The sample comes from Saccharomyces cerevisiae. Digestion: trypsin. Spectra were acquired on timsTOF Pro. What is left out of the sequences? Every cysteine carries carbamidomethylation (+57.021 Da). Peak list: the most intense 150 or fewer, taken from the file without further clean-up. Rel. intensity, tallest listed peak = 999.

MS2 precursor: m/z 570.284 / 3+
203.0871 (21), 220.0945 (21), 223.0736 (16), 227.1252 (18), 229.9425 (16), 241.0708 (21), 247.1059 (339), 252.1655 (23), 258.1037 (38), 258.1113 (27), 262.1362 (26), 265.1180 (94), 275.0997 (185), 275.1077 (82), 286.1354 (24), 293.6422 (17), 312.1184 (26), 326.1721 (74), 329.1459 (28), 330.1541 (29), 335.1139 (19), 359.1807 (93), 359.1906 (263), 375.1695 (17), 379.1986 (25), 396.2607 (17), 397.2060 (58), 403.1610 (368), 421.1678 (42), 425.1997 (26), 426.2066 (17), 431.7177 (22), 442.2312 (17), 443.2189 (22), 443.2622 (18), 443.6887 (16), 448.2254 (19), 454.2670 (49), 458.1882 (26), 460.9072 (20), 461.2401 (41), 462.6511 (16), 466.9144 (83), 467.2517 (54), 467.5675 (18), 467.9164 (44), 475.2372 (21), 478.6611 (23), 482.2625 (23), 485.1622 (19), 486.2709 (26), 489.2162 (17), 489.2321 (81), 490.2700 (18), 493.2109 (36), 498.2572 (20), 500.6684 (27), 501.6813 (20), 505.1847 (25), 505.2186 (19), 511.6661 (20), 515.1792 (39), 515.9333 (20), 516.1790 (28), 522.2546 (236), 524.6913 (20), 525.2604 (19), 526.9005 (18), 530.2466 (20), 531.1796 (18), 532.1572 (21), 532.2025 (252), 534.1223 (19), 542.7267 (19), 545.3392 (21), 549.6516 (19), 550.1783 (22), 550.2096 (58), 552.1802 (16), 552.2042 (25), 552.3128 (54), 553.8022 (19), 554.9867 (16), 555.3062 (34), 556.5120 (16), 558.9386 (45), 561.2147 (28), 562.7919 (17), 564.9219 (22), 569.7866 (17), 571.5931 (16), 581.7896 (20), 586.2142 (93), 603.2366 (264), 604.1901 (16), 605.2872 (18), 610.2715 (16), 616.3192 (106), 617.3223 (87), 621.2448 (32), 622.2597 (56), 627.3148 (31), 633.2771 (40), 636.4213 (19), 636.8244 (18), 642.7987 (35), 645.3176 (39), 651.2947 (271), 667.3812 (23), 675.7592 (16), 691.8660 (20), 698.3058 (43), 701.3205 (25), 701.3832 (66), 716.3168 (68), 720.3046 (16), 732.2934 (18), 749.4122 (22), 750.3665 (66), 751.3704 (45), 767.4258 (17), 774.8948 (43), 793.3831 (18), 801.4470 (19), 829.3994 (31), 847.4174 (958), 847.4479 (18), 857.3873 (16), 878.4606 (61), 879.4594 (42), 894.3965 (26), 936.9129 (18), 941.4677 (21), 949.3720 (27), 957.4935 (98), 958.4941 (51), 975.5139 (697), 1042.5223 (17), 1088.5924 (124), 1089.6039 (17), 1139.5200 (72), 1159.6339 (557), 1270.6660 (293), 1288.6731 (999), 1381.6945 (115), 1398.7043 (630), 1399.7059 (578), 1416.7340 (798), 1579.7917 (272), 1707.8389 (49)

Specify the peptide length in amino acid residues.
The peptide is 14 residues long.

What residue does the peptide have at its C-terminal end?
Lysine, i.e. K.

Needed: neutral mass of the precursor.
First m/z − 1.00728, then × 3: 1707.830 Da.

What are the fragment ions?
262.14 is y2; 359.19 is y3; 522.25 is y4; 651.29 is y5; 750.37 is y6; 847.42 is y7; 975.51 is y8; 1088.59 is y9; 1159.63 is y10; 1288.67 is y11; 1416.73 is y12; 1579.79 is y13; 421.17 is b3; 550.21 is b4; 621.24 is b5; 431.72 is b7(2+); 505.22 is y4-NH3; 633.28 is y5-H2O; 829.40 is y7-H2O; 957.49 is y8-H2O; 1270.67 is y11-H2O; 1398.70 is y12-H2O; 275.10 is b2-H2O; 403.16 is b3-H2O; 532.20 is b4-H2O; 603.24 is b5-H2O; 716.32 is b6-H2O; 941.47 is b8-H2O; 265.12 is a2; 326.17 is internal PVE; 329.15 is internal QEA; 454.27 is internal KPVE; 489.23 is internal PVEY; 751.37 is y6 M+1; 958.49 is y8-H2O M+1; 1089.60 is y9 M+1; 1399.71 is y12-H2O M+1

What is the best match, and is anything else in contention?
1. EYQEAIKPVEYPDK: confident

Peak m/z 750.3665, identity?
The ion at m/z 750.3665 is y6, corresponding to the last 6 residues (VEYPDK), charge 1+.

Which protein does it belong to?
Protein SLG1 (SLG1, P54867), residues 302 to 315.